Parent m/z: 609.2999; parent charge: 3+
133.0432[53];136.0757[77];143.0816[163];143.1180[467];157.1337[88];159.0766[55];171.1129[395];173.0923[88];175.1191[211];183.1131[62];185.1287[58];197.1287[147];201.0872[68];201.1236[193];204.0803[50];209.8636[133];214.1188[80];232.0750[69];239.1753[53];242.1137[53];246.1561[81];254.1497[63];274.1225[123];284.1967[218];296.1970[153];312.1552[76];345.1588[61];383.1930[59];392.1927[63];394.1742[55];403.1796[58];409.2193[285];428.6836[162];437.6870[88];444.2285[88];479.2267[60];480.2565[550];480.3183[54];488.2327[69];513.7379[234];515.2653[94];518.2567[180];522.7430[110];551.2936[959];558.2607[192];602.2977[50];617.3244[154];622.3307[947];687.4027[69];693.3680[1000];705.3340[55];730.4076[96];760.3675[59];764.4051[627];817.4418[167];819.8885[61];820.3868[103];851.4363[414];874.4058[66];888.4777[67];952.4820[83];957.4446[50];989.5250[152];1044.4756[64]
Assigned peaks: [(133.0432, "immonium C(cam)"), (136.0757, "immonium Y"), (143.0816, "int(AA)"), (143.1180, "a2"), (159.0766, "int(AS)"), (171.1129, "b2"), (175.1191, "y1"), (204.0803, "int(C[Carbamidomethyl]A-CO)"), (214.1188, "int(AAA)"), (232.0750, "int(C[Carbamidomethyl]A)"), (246.1561, "y2"), (274.1225, "int(IC[Carbamidomethyl])"), (284.1967, "b3"), (345.1588, "int(IC[Carbamidomethyl]A)"), (392.1927, "y3-NH3"), (409.2193, "y3"), (444.2285, "b4"), (480.2565, "y4"), (515.2653, "b5"), (551.2936, "y5"), (602.2977, "b6"), (622.3307, "y6"), (693.3680, "y7"), (760.3675, "b8"), (764.4051, "y8"), (819.8885, "y17-NH3++"), (820.3868, "y17-NH3++ isotope"), (851.4363, "y9"), (874.4058, "b9"), (952.4820, "y10"), (957.4446, "b10-H2O"), (1044.4756, "b11-H2O")]
Peptide: AVIC[Carbamidomethyl]ASTGNTSAAAAAYAR
Confidence: firm
Could also be: -
Monoisotopic mass: 1824.8788 Da; Precursor mass error: -0.5 ppm; Cleavages seen: 16 of 18; Taxon: Synechocystis sp.; Observed mass: 1824.878 Da; Stretches of unproven order: A1-V2, T7-G8
Apparently also in the isolation window: EVTASLVGADAGK [z=2] - b5 488.2327, y6 518.2567, y7 617.3244, y8 730.4076, y9 817.4418, y10 888.4777, y11 989.5250

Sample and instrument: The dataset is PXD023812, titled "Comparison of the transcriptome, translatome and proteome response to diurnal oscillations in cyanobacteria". This one is from Synechocystis sp. PCC 6803 substr. GT-I. The study asks why oscillating transcription under day-night cycles does not translate into oscillating protein levels in cyanobacteria. Synechocystis sp. PCC 6803 was grown in a turbidostat photobioreactor under an artificial sinusoidal day-night light regime and sampled at five diurnal time points in duplicate. The runs are the shotgun proteomics layer of a transcriptome, translatome and proteome comparison. The sample: strain: PCC 6803 substrain GT-I; material: cells; medium: BG-11; setting: turbidostat photobioreactor, artificial day-night light regime, 7% CO2. Proteolysis was carried out with trypsin. Instrument: Q Exactive HF (fragmentation by HCD).